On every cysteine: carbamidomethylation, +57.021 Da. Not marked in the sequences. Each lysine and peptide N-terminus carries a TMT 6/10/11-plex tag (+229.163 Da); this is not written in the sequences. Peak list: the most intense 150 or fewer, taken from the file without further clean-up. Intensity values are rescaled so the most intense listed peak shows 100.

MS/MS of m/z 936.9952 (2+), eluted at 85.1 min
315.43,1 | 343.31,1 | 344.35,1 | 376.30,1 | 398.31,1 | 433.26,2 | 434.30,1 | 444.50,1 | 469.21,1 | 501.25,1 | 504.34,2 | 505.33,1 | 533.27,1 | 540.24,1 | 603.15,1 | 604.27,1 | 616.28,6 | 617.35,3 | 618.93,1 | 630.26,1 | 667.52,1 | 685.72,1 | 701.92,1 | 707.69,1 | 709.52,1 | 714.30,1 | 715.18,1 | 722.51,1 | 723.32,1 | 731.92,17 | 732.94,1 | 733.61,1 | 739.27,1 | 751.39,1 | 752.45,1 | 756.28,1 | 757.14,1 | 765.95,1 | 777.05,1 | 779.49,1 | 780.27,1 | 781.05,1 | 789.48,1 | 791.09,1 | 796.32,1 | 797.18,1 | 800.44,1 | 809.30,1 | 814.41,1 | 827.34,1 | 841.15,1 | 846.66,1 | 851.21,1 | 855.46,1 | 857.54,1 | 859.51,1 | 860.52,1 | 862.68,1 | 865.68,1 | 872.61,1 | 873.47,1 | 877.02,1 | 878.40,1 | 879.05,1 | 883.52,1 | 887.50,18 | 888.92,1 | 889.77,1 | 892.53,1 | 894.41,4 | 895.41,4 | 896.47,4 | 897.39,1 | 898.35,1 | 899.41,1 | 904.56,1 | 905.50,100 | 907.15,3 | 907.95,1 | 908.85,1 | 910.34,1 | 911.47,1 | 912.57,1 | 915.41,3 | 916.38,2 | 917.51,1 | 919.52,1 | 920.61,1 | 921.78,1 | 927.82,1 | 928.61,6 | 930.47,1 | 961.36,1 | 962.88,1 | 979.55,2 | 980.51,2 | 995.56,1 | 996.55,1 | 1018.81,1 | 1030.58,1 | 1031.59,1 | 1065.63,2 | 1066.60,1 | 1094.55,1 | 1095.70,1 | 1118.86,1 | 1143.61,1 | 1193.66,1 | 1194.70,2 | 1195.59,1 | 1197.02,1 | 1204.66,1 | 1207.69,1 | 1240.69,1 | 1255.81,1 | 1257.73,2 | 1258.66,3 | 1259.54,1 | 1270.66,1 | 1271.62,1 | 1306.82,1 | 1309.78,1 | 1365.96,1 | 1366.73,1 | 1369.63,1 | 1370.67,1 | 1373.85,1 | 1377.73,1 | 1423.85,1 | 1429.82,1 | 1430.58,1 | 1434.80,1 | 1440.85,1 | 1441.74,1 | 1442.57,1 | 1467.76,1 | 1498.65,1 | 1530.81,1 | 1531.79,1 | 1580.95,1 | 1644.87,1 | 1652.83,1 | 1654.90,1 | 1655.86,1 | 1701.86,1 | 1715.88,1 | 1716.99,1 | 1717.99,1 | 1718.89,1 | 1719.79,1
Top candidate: LTGDYDTM(ox)QVAGK (90%)
Molecular formula: C75[13C]8H135N17[15N]2O27S; Monoisotopic mass: 1871.9705 Da; Precursor error: +2.9 ppm; Bonds covered: 3 of 12; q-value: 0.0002; Source protein: 60S ribosomal protein L25 (PAPYR_9730, A0ABQ8UET1); Location: 114-126; Organism: Paratrimastix pyriformis; Residues whose order the peaks leave open: L1-D4, Y5-D6, T7-V10, A11-K13
Matched peaks: 616.28: b4 | 894.41: b6 | 617.35: b4+i | 504.34: y3 | 505.33: y3+i

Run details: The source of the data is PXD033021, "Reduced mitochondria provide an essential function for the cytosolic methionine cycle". Species: Paratrimastix pyriformis. Conditions of this sample: material: cells; tmt channels: differential centrifugation subcellular fractions (LOPIT). The protein sample was treated with trypsin for digestion. Peptides were fragmented with CID and the spectra were recorded on Orbitrap Fusion. Fragment masses are of low resolution, good to about 0.5 m/z.